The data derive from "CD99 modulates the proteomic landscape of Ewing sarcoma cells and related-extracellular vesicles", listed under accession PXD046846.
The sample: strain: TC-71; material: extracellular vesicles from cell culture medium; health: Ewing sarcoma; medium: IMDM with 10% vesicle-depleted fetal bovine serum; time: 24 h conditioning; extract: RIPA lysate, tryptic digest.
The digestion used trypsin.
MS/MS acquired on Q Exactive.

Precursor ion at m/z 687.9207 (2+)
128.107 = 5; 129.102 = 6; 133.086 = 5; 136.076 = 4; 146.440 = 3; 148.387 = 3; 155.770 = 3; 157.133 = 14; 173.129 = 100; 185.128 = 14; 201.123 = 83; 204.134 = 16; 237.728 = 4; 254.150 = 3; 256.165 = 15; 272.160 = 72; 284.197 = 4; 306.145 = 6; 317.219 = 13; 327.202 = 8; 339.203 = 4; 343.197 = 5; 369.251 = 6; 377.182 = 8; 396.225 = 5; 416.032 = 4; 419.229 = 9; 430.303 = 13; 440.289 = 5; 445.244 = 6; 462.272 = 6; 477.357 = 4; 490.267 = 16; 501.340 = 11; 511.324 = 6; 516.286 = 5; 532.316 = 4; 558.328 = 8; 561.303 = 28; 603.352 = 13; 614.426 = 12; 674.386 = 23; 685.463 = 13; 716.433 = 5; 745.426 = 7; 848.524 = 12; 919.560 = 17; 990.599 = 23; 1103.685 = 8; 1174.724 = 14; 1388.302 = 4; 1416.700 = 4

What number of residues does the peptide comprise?
14 residues long.

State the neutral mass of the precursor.
Using (m/z − 1.00728) × 2, the mass is 1373.827 Da.

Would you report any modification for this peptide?
No, nothing to report.

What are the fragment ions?
y1-H2O at 129.102, Y immonium at 136.076, int(AI-CO) at 157.133, a2 at 173.129, int(AI) at 185.128, b2 at 201.123, y2 at 204.134, b3-H2O at 254.150, int(AIA) at 256.165, b3 at 272.160, int(VAI) at 284.197, int(AAY) at 306.145, y3 at 317.219, int(AIAA) at 327.202, int(ALAL) at 369.251, int(AAYA) at 377.182, int(IAAY) at 419.229, y4 at 430.303, y5 at 501.340, y6 at 614.426, y7 at 685.463, y8 at 848.524, y9 at 919.560, y10 at 990.599, y11 at 1103.685, y12 at 1174.724

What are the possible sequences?
1) TVAIAAYALALLGK (confident)

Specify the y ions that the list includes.
y2, y3, y4, y5, y6, y7, y8, y9, y10, y11 and y12.

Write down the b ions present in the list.
b2 and b3.

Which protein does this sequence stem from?
Complement C3 (C3, Q2UVX4, Bos taurus), residues 1187 to 1200.